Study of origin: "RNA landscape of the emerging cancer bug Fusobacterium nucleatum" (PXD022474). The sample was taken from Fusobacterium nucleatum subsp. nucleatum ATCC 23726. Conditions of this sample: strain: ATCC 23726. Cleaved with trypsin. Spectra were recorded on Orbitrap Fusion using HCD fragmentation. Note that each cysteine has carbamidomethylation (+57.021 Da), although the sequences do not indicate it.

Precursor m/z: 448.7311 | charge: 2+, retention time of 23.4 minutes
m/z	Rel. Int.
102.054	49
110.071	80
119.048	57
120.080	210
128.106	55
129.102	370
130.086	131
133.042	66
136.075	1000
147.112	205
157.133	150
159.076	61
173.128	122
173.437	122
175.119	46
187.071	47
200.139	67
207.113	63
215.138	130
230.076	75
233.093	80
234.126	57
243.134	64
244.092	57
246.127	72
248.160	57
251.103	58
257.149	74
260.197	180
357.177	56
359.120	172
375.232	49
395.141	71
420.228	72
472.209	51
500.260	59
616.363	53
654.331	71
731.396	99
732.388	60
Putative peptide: IEAYCIK
Est. probability: 0.95
PTMs: only the fixed ones | Monoisotopic mass: 895.4473 Da | Matched intensity: 52% | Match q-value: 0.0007 | Protein match: tRNA(Met) cytidine acetate ligase (tmcAL, Q8RFG6) | Position in protein: 172-178 | Organism: Fusobacterium nucleatum | Measured neutral mass: 895.448 Da
Interpreted peaks:
m/z 102.054: imm E
m/z 129.102: y1-H2O
m/z 130.086: y1-NH3
m/z 133.042: imm C(cam)
m/z 136.075: imm Y
m/z 147.112: y1
m/z 215.138: a2
m/z 243.134: b2
m/z 260.197: y2
m/z 395.141: AYC internal
m/z 420.228: y3
m/z 654.331: y5